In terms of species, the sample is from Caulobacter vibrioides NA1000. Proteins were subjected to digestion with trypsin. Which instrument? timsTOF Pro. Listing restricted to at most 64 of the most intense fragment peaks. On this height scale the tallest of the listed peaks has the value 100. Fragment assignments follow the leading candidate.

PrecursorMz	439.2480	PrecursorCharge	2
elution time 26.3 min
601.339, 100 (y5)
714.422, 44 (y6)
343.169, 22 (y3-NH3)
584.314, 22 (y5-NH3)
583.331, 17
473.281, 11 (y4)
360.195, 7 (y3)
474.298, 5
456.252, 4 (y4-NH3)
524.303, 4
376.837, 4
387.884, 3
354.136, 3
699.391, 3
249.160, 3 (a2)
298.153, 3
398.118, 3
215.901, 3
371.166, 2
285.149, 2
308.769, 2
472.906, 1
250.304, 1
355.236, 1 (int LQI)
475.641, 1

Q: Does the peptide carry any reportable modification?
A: The answer is no.

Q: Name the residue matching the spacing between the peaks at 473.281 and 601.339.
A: The observed gap, 128.058, agrees with the residue mass of glutamine (Q), 128.059.

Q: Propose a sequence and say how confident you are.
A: YLQINAR
Confidence: confident
Alternatives: none

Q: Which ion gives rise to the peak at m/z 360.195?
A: m/z 360.195 is identified as y3, representing the last 3 residues (NAR), charge 1+.

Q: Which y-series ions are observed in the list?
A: y3, y4, y5 and y6.